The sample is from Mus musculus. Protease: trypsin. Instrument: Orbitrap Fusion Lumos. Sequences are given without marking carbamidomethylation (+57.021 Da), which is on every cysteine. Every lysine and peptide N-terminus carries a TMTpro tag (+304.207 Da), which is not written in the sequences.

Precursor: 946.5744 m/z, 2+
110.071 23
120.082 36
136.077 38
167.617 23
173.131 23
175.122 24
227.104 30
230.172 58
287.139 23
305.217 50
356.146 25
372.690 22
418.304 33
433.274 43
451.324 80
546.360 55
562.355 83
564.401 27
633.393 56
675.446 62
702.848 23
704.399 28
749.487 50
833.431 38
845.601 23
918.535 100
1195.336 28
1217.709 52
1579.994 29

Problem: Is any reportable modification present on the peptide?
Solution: Nope.

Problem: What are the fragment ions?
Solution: 562.36: b3 | 451.32: y1 | 675.45: b4 | 1217.71: y8 | 749.49: y4 | 305.22: whole tag | 418.30: b1 | 564.40: y2 | 356.15: int. PEE

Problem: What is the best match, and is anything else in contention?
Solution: LGSLPEEIGQLK - high